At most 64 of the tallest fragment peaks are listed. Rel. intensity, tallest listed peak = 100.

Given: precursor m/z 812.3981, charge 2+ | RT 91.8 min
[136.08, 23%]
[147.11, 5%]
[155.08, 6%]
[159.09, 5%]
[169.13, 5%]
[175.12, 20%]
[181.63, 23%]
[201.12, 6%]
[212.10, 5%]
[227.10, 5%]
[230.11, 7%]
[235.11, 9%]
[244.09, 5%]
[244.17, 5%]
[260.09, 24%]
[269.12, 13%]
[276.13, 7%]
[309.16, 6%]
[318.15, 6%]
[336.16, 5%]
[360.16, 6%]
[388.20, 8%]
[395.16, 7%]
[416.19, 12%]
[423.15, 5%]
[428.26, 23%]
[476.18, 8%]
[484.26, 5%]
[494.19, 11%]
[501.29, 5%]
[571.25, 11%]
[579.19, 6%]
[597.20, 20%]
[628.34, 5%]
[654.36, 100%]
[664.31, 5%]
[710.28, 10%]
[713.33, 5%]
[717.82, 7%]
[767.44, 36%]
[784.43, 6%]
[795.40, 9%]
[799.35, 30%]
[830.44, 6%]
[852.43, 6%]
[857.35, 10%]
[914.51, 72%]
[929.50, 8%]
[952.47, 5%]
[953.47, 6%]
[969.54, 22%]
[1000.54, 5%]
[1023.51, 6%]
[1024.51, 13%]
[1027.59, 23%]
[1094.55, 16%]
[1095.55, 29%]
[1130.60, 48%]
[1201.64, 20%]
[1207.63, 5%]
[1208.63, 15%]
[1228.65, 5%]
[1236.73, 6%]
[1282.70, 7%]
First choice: SGDYACIFLPEPVGR (confidence 99%)
Calculated mass: 1622.7763 Da
Bond coverage: 9 of 14
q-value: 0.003
Precursor neutral mass: 1622.782 Da
Order taken from the database: S1-D3, P10-E11, P12-G14
Assigned peaks: 136.08 (Imm-Y), 175.12 (y1), 227.10 (PE internal), 235.11 (YA internal), 260.09 (b3), 395.16 (a4), 423.15 (b4), 428.26 (y4), 476.18 (b5-18), 494.19 (b5), 579.19 (b6-18), 597.20 (b6), 654.36 (y6), 710.28 (b7), 767.44 (y7), 857.35 (b8), 914.51 (y8), 1027.59 (y9), 1130.60 (y10), 1201.64 (y11)

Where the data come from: Species: Cricetulus griseus. Conditions of this sample: strain: CHO-K1GS (non-antibody producing); material: cell pellet; medium: CD FortiCHO with 4 mM L-glutamine; treatment: cycloheximide before harvest; dose: 100 µg/ml for 5 min; time: 96 h (exponential phase). For digestion, trypsin was used. Precursors were fragmented using HCD; instrument: Orbitrap Eclipse.